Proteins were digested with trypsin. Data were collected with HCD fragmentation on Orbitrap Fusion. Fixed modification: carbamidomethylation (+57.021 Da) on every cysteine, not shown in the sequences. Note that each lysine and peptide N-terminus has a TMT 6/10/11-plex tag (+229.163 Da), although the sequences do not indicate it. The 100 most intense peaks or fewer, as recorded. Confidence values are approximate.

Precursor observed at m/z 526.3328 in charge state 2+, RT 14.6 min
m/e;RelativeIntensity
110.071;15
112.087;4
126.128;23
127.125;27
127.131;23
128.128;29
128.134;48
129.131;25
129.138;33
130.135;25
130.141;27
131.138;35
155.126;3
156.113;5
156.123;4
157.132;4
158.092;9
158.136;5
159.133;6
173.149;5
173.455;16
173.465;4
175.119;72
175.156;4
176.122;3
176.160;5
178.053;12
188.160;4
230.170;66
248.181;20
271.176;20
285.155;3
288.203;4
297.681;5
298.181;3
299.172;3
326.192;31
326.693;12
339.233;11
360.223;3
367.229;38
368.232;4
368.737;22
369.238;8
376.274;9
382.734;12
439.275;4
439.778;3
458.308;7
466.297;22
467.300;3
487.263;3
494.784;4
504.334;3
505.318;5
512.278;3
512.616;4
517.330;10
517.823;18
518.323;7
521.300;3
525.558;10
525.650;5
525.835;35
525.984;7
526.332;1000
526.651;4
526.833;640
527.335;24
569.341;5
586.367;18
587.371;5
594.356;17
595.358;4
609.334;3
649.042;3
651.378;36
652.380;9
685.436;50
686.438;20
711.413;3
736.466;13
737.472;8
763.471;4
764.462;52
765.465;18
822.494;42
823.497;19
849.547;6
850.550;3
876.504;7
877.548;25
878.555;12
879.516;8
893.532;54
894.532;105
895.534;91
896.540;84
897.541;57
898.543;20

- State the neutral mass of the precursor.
  From (m/z − 1.00728) × 2 we get 1050.651 Da.

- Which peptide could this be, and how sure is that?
  HVQGILR
Confidence: secure
Alternatives: nothing close

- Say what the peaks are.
  imm H at 110.071 | imm R-NH3 at 112.087 | reporter ion at 126.128 | reporter ion at 127.125 | reporter ion at 127.131 | reporter ion at 128.128 | reporter ion at 128.134 | reporter ion at 129.131 | reporter ion at 129.138 | reporter ion at 130.135 | reporter ion at 130.141 | reporter ion at 131.138 | y1-NH3 at 158.092 | y1 at 175.119 | y1 iso1 at 176.122 | cleaved tag at 230.170 | y2-NH3 at 271.176 | int VQG at 285.155 | y2 at 288.203 | int QGI at 299.172 | b4^2 at 326.192 | b4^2 iso1 at 326.693 | a1 at 339.233 | b1 at 367.229 | b1 iso1 at 368.232 | b5^2 at 382.734 | b6^2 at 439.275 | b6^2 iso1 at 439.778 | y4 at 458.308 | b2 at 466.297 | b2 iso1 at 467.300 | precursor-H2O^2 at 517.330 | precursor-NH3^2 at 517.823 | precursor-NH3^2 iso1 at 518.323 | precursor^2 at 526.332 | precursor^2 iso1 at 526.833 | precursor^2 iso2 at 527.335 | y5-NH3 at 569.341 | y5 at 586.367 | y5 iso1 at 587.371 | b3 at 594.356 | b3 iso1 at 595.358 | b4 at 651.378 | b4 iso1 at 652.380 | y6 at 685.436 | y6 iso1 at 686.438 | a5 at 736.466 | a5 iso1 at 737.472 | b5 at 764.462 | b5 iso1 at 765.465 | a6 at 849.547 | a6 iso1 at 850.550 | b6 at 877.548 | b6 iso1 at 878.555

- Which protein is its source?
  Putative small nuclear ribonucleoprotein G-like protein 15 (SNRPGP15, A8MWD9), residues 26 to 32; number of other genes with the same peptide: 1.

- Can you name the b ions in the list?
  b1, b2, b3, b4, b5 and b6.

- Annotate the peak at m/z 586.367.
  mz=586.367; ion=y5; description=the last 5 residues (QGILR), charge 1+

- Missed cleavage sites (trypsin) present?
  No site was missed.